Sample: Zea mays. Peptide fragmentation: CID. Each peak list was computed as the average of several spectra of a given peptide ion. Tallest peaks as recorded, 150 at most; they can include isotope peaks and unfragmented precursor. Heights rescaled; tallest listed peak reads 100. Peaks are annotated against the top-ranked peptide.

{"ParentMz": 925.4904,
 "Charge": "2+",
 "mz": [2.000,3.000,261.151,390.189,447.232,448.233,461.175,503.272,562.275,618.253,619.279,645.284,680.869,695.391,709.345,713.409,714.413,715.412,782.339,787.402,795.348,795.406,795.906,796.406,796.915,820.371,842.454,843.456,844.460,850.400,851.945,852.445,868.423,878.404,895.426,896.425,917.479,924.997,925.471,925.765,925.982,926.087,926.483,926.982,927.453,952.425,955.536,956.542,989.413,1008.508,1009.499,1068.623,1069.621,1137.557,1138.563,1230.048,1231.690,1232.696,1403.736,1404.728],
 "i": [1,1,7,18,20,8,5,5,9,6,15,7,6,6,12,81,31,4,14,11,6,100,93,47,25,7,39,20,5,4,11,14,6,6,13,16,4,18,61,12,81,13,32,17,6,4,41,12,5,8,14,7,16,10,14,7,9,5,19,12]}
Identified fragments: {"390.189": "y3", "503.272": "y4", "713.409": "y6", "842.454": "y7", "955.536": "y8", "1068.623": "y9", "1231.690": "y10", "1403.736": "y12", "795.406": "y13++", "851.945": "y14++", "261.151": "b2", "447.232": "b3", "562.275": "b4", "619.279": "b5", "782.339": "b6", "895.426": "b7", "1008.508": "b8", "1137.557": "b9", "695.391": "y6-H2O", "878.404": "b7-NH3", "925.471": "p++", "448.233": "b3 M+1", "714.413": "y6 M+1", "715.412": "y6 M+2", "795.906": "y13++ M+1", "796.406": "y13++ M+2", "796.915": "y13++ M+3", "843.456": "y7 M+1", "844.460": "y7 M+2", "852.445": "y14++ M+1", "925.982": "p++ M+1", "926.483": "p++ M+2", "926.982": "p++ M+3", "956.542": "y8 M+1", "1138.563": "b9 M+1", "1232.696": "y10 M+1", "1404.728": "y12 M+1"}
Candidate sequences:
* FLWN(+0.98)GYLLEPLIENK: 0.99
PTMs: deamidation on N4
Theoretical neutral mass: 1848.9662 Da
Matched intensity: 83%
Backbone bonds with an ion: 11 of 14
Residues whose order the peaks leave open: P10-L11, E13-K15